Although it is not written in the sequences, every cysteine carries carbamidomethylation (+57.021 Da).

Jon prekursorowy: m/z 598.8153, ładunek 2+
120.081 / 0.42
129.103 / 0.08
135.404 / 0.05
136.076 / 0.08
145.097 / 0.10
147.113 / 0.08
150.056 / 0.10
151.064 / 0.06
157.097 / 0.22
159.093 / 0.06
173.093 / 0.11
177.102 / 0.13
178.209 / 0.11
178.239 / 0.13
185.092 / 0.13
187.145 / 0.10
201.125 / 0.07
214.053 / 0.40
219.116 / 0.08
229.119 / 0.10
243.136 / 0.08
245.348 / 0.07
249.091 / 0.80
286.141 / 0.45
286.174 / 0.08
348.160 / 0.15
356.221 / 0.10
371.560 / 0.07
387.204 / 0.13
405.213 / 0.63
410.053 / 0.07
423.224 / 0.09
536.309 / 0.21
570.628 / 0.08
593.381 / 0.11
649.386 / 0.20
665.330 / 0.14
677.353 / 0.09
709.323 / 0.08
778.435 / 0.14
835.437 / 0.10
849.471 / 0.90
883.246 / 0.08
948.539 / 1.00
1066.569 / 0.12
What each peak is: 147.113 [y1]; 423.224 [y3]; 536.309 [y4]; 649.386 [y5]; 778.435 [y6]; 849.471 [y7]; 948.539 [y8]; 249.091 [b2]; 348.160 [b3]; 129.103 [y1-H2O]; 405.213 [y3-H2O]; 185.092 [b2-CH4SO]; 243.136 [internal EL]; 356.221 [internal ELL]; 120.081 [immonium F]
Ranking:
- TM[Oxidation]VAELLEFK (99%)
Modified residues: oxidation on M2
Theoretical neutral mass: 1195.6159 Da
Mass error: +0.2 ppm
Intensity explained: 58%
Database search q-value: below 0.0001
Observed mass: 1195.616 Da
Order taken from the database: T1-M2, E8-F9

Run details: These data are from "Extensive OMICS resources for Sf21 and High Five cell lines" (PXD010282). The study's record names Spodoptera frugiperda and Trichoplusia ni. Recorded for this sample: strain: High Five; material: cells; extract: tryptic peptides, high pH reversed-phase prefractionated; method: MaxQuant Andromeda peak list, HCD FTMS. Proteins were proteolysed with trypsin. Fragment peaks have been charge-reduced to 1+ wherever their charge could be determined.